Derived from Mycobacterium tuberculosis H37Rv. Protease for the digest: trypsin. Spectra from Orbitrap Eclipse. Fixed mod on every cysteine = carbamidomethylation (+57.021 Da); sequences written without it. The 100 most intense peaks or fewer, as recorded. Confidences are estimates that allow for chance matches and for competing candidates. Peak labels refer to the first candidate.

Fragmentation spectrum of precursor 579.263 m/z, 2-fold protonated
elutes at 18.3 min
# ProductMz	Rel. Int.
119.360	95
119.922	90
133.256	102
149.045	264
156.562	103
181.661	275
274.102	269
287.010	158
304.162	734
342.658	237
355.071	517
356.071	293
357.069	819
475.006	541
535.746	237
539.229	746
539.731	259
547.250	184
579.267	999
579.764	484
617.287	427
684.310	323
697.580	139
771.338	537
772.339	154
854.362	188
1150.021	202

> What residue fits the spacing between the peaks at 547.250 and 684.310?
The interval measures 137.060 and matches histidine (H), residue mass 137.059.

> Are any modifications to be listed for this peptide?
Negative.

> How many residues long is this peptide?
It contains 10 residues.

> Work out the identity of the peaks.
| m/z | ion |
|---|---|
| 274.102 | b3 |
| 304.162 | y2 |
| 342.658 | y5²⁺ |
| 535.746 | y9²⁺ |
| 547.250 | y4 |
| 579.267 | prec²⁺ |
| 579.764 | prec²⁺ M+1 |
| 684.310 | y5 |
| 771.338 | y6 |
| 772.339 | y6 M+1 |
| 854.362 | b8 |

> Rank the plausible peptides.
SGELSHQDER
Reliability: 99%

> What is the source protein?
Cyclic pyranopterin monophosphate synthase 2 (moaC2, P9WJR7), residues 12 to 21.

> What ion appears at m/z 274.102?
The peak at m/z 274.102 is b3: the first 3 residues (SGE), charge 1+.

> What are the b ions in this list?
b3 and b8.